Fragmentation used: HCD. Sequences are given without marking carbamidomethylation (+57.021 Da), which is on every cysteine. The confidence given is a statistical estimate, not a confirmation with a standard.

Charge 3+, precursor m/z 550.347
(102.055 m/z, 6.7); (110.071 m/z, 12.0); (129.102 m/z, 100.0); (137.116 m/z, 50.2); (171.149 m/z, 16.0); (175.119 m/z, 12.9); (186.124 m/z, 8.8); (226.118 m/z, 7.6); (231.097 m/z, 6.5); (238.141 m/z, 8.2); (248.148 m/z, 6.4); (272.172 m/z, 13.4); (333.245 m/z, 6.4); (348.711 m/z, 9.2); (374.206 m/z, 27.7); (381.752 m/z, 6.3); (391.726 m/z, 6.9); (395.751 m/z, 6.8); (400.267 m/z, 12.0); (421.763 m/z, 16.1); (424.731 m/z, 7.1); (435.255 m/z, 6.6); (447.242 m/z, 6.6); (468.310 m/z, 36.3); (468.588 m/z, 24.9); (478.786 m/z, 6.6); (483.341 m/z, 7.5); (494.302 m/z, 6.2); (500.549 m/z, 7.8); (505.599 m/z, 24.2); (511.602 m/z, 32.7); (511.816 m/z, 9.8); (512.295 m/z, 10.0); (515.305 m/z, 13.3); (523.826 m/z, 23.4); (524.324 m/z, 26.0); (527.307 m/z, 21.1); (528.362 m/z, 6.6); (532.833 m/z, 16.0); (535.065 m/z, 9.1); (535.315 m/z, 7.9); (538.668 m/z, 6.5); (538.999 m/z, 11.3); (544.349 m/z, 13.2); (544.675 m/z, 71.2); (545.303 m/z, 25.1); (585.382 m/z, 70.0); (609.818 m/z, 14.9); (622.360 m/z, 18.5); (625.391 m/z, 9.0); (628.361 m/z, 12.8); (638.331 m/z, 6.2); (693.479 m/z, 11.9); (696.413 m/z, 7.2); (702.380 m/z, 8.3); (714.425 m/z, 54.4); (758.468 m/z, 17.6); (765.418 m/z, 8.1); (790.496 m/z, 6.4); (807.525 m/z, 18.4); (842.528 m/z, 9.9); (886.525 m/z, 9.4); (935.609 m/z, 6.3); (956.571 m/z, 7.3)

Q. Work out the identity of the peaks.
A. 175.119 -> y1, 272.172 -> y2, 400.267 -> y3, 528.362 -> y4, 585.382 -> y5, 714.425 -> y6, 842.528 -> y7, 421.763 -> y7++, 956.571 -> y8, 478.786 -> y8++, 483.341 -> b4, 693.479 -> b6, 807.525 -> b7, 935.609 -> b8, 468.310 -> b8++, 532.833 -> b9++, 625.391 -> b11++, 696.413 -> y6-H2O, 348.711 -> y6-H2O++, 790.496 -> b7-NH3, 395.751 -> b7-NH3++, 523.826 -> b9-H2O++, 524.324 -> b9-NH3++, 171.149 -> a2, 544.349 -> parent-H2O+++, 544.675 -> parent-NH3+++, 186.124 -> int(GK), 102.055 -> E immonium

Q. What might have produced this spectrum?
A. {"VVRKPLNKEGKKPR": "99%"}

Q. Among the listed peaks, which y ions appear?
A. y1, y2, y3, y4, y5, y6, y7 and y8.

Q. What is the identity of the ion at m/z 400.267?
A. mz=400.267; ion=y3; description=the last 3 residues (KPR), charge 1+